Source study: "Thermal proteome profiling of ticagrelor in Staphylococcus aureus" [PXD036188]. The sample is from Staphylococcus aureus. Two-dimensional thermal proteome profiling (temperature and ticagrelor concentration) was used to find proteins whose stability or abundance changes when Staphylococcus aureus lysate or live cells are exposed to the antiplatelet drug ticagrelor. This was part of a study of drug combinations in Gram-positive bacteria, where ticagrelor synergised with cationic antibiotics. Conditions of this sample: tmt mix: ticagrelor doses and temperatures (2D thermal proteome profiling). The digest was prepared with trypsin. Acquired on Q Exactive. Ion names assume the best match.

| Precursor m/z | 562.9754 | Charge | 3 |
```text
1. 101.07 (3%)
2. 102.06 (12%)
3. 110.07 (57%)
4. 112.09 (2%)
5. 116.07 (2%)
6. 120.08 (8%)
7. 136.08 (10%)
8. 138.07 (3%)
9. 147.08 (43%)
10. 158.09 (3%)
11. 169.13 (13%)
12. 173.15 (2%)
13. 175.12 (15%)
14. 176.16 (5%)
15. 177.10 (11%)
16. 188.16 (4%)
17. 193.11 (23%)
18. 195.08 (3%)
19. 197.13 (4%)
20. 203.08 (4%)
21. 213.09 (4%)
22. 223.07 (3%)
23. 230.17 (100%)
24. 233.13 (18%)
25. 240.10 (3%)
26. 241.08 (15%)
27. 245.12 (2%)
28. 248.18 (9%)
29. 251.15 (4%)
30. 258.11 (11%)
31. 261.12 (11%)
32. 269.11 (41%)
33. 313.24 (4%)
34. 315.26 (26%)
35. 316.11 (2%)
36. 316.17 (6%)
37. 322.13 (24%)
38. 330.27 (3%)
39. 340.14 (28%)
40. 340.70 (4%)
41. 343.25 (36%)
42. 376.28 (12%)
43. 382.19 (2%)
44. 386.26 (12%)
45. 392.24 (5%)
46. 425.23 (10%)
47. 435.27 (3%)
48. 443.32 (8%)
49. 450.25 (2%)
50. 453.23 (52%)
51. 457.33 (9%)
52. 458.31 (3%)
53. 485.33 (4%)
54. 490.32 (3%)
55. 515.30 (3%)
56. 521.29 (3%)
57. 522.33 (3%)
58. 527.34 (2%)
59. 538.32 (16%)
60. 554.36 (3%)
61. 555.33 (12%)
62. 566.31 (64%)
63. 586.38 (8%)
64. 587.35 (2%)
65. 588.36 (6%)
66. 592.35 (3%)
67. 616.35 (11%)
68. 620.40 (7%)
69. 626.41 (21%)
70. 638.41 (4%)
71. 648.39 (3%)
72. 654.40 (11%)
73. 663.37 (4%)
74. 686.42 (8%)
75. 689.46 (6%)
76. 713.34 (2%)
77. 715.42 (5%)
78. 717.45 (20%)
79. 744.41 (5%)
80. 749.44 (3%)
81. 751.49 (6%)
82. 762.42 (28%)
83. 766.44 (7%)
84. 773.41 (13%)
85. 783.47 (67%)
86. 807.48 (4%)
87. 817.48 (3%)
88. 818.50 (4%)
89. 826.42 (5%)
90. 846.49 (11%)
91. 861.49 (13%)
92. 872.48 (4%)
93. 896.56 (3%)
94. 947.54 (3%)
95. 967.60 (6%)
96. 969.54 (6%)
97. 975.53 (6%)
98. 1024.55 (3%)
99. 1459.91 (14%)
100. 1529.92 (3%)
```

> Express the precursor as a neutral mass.
Computed: 1685.904 Da. Method: (m/z − 1.00728) × 3.

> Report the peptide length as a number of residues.
Number of residues: 12.

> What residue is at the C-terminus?
The residue is glutamine (Q).

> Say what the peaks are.
* 147.08 = y1
* 762.42 = y4
* 861.49 = y5
* 1024.55 = y6
* 269.11 = b2
* 340.14 = b3
* 453.23 = b4
* 566.31 = b5
* 663.37 = b6
* 826.42 = b7
* 258.11 = y2-18
* 744.41 = y4-18
* 322.13 = b3-18
* 425.23 = a4
* 538.32 = a5
* 316.17 = MAL internal
* 586.38 = VK(+229.16)E internal
* 616.35 = K(+229.16)EE internal
* 620.40 = YVK(+229.16) internal
* 715.42 = VK(+229.16)EE internal
* 717.45 = PYVK(+229.16) internal
* 749.44 = YVK(+229.16)E internal
* 846.49 = PYVK(+229.16)E internal
* 975.53 = PYVK(+229.16)EE internal
* 101.07 = imm(Q)
* 102.06 = imm(E)
* 110.07 = imm(H)
* 136.08 = imm(Y)
* 230.17 = cleaved tag

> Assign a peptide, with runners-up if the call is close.
HMALLPYVK(+229.16)EEQ - 99%

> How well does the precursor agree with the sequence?
That is an error of +1.8 ppm, since the calculated m/z is 562.9744.

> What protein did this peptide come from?
Small ribosomal subunit protein bS18 (rpsR, P66467), residues 69 to 80.

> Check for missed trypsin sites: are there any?
1 altogether: after K9.

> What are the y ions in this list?
y1, y4, y5 and y6.